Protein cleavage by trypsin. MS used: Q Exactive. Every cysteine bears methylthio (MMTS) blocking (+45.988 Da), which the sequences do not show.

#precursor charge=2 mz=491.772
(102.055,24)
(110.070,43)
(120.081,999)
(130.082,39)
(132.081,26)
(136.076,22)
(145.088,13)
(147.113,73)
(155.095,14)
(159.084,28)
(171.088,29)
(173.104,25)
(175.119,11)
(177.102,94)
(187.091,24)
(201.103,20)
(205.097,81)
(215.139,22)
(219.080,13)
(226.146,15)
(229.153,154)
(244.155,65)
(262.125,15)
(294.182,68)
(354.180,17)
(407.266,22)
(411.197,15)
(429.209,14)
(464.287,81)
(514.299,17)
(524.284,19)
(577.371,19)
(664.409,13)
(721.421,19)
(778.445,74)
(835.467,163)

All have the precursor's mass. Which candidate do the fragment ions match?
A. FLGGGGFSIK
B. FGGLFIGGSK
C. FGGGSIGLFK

C fits best.

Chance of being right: 99%
Fragment annotation: 120.081 immonium F; 835.467 y9; 177.102 a2; 205.097 b2; 464.287 y4; 778.445 y8; 147.113 y1; 294.182 y2; 407.266 y3; 721.421 y7; 577.371 y5; 664.409 y6